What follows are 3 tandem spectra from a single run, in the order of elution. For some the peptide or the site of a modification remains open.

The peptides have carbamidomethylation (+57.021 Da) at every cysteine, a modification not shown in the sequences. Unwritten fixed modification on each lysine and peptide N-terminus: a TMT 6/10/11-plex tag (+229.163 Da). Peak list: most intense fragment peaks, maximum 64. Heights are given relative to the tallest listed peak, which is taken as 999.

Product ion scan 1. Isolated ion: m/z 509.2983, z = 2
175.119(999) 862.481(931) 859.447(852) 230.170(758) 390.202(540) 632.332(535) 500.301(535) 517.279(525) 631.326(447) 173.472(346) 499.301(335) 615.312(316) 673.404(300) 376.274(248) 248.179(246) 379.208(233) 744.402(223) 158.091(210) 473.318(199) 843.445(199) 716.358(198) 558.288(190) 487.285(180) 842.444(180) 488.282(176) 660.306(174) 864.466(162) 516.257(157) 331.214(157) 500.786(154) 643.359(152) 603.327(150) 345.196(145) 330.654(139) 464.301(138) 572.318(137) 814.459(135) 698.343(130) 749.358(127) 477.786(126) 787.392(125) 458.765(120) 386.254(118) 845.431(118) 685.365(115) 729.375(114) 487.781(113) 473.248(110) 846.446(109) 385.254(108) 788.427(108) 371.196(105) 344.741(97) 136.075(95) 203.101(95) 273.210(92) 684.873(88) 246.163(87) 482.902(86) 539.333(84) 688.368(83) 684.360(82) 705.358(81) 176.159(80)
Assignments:
mz,ion
175.119,y1 +R
673.404,y7
345.196,b1 +D
473.248,b3 +GA
572.318,b4 +V
643.359,b5 +A
744.402,b6 +T
158.091,y1-NH3
500.301,precursor-H2O²⁺
500.786,precursor-NH3²⁺
230.170,intact tag
Match: DGAVATVR
Match probability: 0.75

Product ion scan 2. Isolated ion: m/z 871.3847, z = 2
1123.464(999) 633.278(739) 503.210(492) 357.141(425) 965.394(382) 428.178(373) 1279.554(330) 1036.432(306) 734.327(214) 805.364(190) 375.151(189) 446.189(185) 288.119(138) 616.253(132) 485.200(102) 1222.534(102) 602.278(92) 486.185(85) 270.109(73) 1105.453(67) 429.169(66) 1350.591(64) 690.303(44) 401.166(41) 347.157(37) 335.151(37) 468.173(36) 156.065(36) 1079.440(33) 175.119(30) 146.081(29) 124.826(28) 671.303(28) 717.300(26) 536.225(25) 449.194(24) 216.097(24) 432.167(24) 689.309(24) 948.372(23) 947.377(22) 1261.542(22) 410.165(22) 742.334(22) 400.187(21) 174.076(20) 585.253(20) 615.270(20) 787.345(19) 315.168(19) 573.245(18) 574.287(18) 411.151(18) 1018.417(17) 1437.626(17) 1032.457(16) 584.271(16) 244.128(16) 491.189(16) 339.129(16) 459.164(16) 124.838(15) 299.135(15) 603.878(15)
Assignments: none made
Match: unknown

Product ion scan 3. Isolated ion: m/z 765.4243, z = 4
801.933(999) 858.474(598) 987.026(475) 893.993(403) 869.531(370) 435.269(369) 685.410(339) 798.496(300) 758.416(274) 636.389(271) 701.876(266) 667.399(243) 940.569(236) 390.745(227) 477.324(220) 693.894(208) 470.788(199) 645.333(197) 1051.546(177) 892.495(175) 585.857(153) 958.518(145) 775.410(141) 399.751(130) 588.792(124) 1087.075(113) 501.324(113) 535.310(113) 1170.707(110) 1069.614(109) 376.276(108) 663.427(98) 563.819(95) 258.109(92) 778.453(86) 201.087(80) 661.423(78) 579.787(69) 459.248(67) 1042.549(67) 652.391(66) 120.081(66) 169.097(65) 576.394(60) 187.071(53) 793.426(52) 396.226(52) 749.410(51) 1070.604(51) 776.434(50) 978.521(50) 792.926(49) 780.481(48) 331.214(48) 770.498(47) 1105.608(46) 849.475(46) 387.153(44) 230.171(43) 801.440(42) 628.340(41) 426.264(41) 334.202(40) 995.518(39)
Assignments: none made
Match: no confident match

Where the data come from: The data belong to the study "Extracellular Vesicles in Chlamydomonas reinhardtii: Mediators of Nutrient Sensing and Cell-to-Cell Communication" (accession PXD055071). The sample analysed here came from Chlamydomonas reinhardtii. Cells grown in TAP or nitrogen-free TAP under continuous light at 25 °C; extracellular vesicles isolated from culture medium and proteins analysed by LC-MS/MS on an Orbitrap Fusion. Sample details: material: extracellular vesicles from culture medium. Enzyme: trypsin. How were the spectra acquired? On Orbitrap Fusion, using HCD.